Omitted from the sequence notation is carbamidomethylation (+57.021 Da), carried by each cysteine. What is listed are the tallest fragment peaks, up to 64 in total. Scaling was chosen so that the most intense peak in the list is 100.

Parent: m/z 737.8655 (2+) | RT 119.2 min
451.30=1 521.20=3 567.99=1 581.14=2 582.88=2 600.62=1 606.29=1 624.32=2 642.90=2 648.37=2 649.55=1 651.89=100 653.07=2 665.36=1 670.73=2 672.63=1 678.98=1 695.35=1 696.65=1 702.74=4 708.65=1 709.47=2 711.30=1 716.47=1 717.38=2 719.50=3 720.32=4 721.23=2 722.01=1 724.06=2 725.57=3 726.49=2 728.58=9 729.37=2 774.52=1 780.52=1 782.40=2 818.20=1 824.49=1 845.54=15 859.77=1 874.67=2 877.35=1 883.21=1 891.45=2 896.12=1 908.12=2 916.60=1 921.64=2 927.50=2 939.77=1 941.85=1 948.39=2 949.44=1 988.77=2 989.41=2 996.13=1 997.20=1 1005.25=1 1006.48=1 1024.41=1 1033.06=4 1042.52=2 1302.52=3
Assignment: TAPYDFESLYIR
Confidence: strong
Modified residues: none
Theoretical neutral mass: 1473.7140 Da
Bond coverage: 2 of 11
Measured neutral mass: 1473.716 Da
Order not fixed by the main ion series: T1-A2, P3-D5, F6-R12
Matched peaks:
651.89  y10++
728.58  prec-H2O++
927.50  y7+
1302.52  y10+

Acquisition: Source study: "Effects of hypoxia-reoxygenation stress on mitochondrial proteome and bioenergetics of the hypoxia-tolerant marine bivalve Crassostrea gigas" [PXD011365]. Biological source: Magallana gigas. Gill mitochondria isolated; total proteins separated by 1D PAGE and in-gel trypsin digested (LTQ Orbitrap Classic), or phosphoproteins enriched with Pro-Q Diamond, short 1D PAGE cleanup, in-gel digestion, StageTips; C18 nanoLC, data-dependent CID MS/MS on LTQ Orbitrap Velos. Experimental condition: material: gill mitochondria; extract: phosphoprotein-enriched mitochondrial proteins. The digest was prepared with trypsin. Ion dissociation was performed by CID. Expect fragment mass errors of up to 0.5 m/z.